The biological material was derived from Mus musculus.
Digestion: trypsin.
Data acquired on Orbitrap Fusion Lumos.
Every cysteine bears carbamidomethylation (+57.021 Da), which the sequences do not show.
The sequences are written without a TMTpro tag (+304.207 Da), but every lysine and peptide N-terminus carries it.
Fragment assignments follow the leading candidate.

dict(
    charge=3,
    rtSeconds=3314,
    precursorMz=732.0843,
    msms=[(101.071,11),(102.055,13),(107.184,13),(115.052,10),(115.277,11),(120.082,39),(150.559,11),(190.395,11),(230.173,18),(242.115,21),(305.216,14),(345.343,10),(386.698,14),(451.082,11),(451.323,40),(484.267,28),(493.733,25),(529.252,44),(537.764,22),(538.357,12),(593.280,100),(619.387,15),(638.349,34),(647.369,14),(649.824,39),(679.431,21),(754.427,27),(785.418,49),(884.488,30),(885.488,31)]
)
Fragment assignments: 451.323 (y1), 538.357 (y2), 754.427 (y4), 638.349 (b3), 785.418 (b4), 884.488 (b5), 647.369 (y10-NH3^2), 102.055 (imm E), 120.082 (imm F), 305.216 (tag ion), 885.488 (b5 13C)
First choice: GFEFVTASALISESK
Probability correct: 90%
Alternatives: none
Modifications: only the fixed ones | Calculated monoisotopic mass: 2193.2178 Da | Precursor mass error: +6.0 ppm | Intensity explained: 41% | Bonds covered: 6 of 14 | Source protein: Protein SON (Son, Q9QX47) | Organism: Mus musculus | Precursor neutral mass: 2193.231 Da | Stretches of unproven order: G1-E3, T6-I11, S12-E13